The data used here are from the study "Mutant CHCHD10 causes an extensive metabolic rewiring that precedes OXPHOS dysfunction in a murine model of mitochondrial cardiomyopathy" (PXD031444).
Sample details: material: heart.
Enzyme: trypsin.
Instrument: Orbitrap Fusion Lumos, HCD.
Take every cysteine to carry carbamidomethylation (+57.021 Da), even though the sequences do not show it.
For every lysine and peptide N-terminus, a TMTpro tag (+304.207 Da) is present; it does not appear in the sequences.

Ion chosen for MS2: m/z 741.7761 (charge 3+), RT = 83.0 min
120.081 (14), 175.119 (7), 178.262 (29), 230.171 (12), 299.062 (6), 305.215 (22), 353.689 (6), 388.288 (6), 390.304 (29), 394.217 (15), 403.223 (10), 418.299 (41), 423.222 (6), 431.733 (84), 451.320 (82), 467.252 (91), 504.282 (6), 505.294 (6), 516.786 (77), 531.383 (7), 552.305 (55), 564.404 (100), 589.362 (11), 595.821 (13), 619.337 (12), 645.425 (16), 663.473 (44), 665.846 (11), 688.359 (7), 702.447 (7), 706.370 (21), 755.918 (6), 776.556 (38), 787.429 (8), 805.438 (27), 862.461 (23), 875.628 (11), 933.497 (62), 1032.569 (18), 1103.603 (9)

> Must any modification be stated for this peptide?
No modifications to list.

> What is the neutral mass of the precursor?
M = (m/z − 1.00728) × 3 = 2222.306 Da.

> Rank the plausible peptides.
AENSVGAVASSAVLVIK - confident

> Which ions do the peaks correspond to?
y2 (564.40), y1 (451.32), b7 (933.50), y3 (663.47), y4 (776.56), b5 (805.44), b6 (862.46), tag ion (305.22), b4 (706.37), b8 (1032.57), b3 (619.34), y5 (875.63), b9 (1103.60), b5-H2O (787.43), b4-H2O (688.36), b2 (505.29)